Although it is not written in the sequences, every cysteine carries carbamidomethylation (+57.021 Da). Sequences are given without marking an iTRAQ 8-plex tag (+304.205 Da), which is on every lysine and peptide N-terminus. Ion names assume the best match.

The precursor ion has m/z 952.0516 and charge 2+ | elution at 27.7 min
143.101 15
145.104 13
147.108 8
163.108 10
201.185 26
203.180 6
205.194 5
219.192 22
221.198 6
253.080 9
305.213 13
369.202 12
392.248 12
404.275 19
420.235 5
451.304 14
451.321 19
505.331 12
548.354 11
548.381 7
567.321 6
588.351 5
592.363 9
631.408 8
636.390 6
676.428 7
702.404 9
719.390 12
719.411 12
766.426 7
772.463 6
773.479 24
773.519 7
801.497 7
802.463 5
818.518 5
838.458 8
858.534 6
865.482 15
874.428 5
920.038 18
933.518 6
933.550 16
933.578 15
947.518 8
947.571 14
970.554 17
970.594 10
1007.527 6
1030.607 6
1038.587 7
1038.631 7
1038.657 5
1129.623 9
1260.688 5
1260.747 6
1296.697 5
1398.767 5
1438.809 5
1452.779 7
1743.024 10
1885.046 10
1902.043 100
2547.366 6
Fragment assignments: y1 +K at 451.321 | y4 +YAS at 772.463 | y6 +PT at 970.554 | y10 at 1398.767 | b1 +S at 392.248 | b2 +L at 505.331 | b3 +S at 592.363 | b5 +LL at 818.518 | b6 +D at 933.550 | b7 +P at 1030.607 | b11 at 1452.779 | intact tag at 305.213
Proposed sequence: SLSLLDPTYASK
Est. probability: 99%
Could also be: none
PTMs: only the fixed ones; Mass error: -1.9 ppm; Bonds covered: 8 of 11; Protein match: dolichyl-diphosphooligosaccharide--protein glycotransferase (Ahy_B04g069046, A0A444ZBI0); Protein's organism: Arachis hypogaea; Measured neutral mass: 1902.089 Da; Order not fixed by the main ion series: Y9-S11

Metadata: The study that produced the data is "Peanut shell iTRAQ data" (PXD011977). The specimen is from Arachis hypogaea. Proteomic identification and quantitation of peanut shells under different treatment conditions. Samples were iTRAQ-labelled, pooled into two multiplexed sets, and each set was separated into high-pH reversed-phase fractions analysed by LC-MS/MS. Experimental condition: run type: fraction series; material: shell; extract: high-pH reversed-phase peptide fraction; itraq channels: mixed treatment conditions. Digested with trypsin. Instrument used: TripleTOF 5600.